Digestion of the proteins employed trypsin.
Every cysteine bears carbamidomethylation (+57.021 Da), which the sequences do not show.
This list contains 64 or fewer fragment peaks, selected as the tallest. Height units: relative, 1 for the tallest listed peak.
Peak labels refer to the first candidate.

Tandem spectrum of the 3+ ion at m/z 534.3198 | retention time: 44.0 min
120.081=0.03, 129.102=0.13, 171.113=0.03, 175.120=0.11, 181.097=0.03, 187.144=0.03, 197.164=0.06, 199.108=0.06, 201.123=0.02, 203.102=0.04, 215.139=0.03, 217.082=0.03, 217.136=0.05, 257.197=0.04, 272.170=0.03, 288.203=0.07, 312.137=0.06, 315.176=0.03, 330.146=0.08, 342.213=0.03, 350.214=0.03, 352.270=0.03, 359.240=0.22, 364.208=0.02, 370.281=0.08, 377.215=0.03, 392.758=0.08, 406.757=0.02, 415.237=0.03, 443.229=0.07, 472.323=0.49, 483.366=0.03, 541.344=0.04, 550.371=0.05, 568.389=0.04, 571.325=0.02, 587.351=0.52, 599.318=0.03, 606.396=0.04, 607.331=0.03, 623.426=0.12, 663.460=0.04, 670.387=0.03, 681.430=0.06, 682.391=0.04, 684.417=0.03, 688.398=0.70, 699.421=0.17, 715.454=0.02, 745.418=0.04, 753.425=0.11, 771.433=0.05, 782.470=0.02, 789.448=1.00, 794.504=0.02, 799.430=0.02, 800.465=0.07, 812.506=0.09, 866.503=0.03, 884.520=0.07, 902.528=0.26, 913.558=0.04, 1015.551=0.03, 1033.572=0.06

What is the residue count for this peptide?
Residue count: 14.

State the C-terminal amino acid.
R (arginine).

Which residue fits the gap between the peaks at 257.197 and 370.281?
The spacing comes out at 113.084. That corresponds to leucine or isoleucine (L/I), residue mass 113.084.

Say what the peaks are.
175.120 y1 +R; 288.203 y2 +L; 359.240 y3 +A; 472.323 y4 +L; 587.351 y5 +D; 688.398 y6 +T; 789.448 y7 +T; 902.528 y8 +L; 1033.572 y9 +M; 257.197 b2 +KK; 129.102 b2^2; 370.281 b3 +L; 699.421 b6 +PTM; 350.214 b6^2; 812.506 b7 +L; 406.757 b7^2; 913.558 b8 +T; 342.213 y3-NH3; 670.387 y6-H2O; 771.433 y7-H2O; 884.520 y8-H2O; 1015.551 y9-H2O; 607.331 y11-H2O^2; 352.270 b3-H2O; 550.371 b5-H2O; 682.391 b6-NH3; 171.113 internal-PT-CO; 181.097 internal-PT-H2O; 187.144 internal-LT-CO; 199.108 internal-PT; 203.102 internal-TT; 215.139 internal-LT; 217.082 internal-TD; 312.137 internal-PTM-H2O; 330.146 internal-PTM; 443.229 internal-LPTM

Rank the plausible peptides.
KKLPTMLTTDLALR
Estimated probability: 99%

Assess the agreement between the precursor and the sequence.
The m/z should be 534.3200 in theory, so the error is -0.4 ppm.

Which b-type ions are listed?
b2, b3, b6, b7 and b8.